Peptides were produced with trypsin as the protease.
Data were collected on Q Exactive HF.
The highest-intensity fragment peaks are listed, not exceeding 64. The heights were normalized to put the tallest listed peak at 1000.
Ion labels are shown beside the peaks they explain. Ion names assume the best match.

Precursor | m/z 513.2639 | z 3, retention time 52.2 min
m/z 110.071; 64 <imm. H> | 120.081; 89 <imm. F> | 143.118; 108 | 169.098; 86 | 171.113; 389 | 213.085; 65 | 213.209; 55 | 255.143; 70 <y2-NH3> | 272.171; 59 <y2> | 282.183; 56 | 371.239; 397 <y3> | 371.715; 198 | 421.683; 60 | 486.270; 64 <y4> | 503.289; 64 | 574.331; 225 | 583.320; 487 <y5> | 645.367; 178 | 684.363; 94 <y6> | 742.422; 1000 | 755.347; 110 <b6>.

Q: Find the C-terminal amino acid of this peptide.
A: Arginine, written R.

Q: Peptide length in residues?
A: The peptide has 13 residues.

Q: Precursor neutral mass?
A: Result 1536.770 Da; calc: (m/z − 1.00728) × 3.

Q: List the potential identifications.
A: LDHFNQVTPDVPR [0.99]

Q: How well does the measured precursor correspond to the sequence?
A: Calculated m/z 513.2634 implies an error of +0.9 ppm.

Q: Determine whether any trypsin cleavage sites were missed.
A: Zero.

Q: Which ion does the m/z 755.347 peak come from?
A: m/z 755.347, ion b6, the first 6 residues (LDHFNQ), charge 1+.